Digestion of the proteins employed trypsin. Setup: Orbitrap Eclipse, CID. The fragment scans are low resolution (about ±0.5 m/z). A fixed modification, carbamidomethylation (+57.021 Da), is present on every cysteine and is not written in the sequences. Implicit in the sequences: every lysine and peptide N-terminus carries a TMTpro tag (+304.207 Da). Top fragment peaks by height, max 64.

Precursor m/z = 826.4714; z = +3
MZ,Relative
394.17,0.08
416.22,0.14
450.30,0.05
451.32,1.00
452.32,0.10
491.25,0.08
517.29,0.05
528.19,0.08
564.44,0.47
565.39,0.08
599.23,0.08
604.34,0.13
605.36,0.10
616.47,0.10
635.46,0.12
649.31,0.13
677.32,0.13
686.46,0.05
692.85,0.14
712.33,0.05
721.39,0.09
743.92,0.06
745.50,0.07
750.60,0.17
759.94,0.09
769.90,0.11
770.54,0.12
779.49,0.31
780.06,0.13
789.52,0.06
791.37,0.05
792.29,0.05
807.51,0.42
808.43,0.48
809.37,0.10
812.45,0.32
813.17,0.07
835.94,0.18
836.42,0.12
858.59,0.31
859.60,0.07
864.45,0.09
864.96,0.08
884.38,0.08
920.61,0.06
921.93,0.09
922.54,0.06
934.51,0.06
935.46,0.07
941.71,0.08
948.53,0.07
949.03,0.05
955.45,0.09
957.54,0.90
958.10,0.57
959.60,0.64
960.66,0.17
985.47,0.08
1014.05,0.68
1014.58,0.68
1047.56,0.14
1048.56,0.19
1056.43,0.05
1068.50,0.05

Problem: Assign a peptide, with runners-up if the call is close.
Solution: LVVELTPDEADALGDALK
Match confidence: 0.99

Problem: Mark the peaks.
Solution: y1 = 451.32 | y1 13C = 452.32 | b2 = 517.29 | y2 = 564.44 | y2 13C = 565.39 | b3 = 616.47 | y3 = 635.46 | b10^2 = 686.46 | b11^2 = 743.92 | b4 = 745.50 | y4 = 750.60 | y12^2 = 759.94 | b12-H2O^2 = 770.54 | b12^2 = 779.49 | y5-H2O = 789.52 | y5 = 807.51 | b13^2 = 835.94 | b5 = 858.59 | b5 13C = 859.60 | b14^2 = 864.45 | y6 = 920.61 | b15^2 = 921.93 | b6-H2O = 941.71 | b16-H2O^2 = 948.53 | b16^2 = 957.54 | b6 = 959.60 | b6 13C = 960.66 | b17^2 = 1014.05

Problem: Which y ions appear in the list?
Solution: y1, y2, y3, y4, y5, y6 and y12.

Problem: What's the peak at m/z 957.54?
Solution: The annotation at m/z 957.54 is b16^2, which stands for the first 16 residues (LVVELTPDEADALGDA), charge 2+.